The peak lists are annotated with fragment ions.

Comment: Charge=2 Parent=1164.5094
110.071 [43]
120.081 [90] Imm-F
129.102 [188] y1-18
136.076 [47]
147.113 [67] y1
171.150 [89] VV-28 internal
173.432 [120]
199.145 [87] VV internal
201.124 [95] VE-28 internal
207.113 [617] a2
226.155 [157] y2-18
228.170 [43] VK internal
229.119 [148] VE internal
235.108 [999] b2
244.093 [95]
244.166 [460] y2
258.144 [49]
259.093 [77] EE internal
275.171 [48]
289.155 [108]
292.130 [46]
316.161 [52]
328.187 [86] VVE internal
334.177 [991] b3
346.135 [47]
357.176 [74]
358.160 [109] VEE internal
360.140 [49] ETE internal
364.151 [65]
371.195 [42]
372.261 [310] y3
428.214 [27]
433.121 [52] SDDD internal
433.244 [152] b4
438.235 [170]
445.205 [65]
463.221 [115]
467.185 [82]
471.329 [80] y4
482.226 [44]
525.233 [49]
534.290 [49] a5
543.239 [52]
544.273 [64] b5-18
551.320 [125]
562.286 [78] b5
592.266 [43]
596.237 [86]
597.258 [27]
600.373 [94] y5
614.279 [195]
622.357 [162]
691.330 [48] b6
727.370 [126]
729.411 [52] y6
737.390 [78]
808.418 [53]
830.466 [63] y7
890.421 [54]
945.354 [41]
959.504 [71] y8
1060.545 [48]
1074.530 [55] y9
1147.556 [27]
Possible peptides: {"SFVVEESDDDMDETEEVKPK": "99%"}
Modifications: none | Molecular formula: C97H150N22O42S | Theoretical neutral mass: 2326.9999 Da | Error: +1.9 ppm | Bonds covered: 14 of 19 | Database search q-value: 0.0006 | Source protein: FAM10 family protein At4g22670 (At4g22670, Q93YR3) | Order not shown by the fragments: S1-F2, S7-M11

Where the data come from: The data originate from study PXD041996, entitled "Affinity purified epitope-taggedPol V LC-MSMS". Source species: Arabidopsis thaliana. Peptides were generated by digestion with trypsin. The measurements used Q Exactive as the mass spectrometer and HCD for fragmentation.